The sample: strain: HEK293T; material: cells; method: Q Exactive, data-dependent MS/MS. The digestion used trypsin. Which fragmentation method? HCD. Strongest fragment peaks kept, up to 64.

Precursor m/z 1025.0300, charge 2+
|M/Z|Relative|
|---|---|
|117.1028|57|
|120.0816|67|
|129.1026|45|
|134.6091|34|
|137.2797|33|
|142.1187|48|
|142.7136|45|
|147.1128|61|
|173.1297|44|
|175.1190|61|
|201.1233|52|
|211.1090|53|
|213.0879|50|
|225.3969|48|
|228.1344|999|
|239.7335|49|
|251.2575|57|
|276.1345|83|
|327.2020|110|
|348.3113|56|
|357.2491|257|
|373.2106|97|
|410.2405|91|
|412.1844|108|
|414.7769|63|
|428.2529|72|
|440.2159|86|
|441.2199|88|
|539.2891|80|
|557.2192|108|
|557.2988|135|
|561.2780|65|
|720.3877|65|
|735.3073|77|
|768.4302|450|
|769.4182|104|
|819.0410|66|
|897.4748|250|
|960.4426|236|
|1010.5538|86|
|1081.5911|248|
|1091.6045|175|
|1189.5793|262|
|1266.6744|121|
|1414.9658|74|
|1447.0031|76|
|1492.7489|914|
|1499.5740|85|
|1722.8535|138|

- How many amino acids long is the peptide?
  Its length is 19 residues.

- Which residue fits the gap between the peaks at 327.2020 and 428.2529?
  Gap of 101.0509 observed, consistent with residue mass 101.0477 for threonine (T).

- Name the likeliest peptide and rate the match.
  VQVTEPEGQAIEPEGQPIK
Match confidence: 0.99

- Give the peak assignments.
  129.10 is y1-H2O; 147.11 is y1; 173.13 is int. VT-CO; 201.12 is int. VT; 211.11 is b2-NH3; 228.13 is b2; 327.20 is b3; 357.25 is y3; 410.24 is b4-H2O; 412.18 is int. PEGQ; 428.25 is b4; 539.29 is b5-H2O; 557.30 is b5; 768.43 is y7; 897.47 is y8; 1010.55 is y9; 1081.59 is y10; 1266.67 is y12; 1492.75 is y14; 1722.85 is y16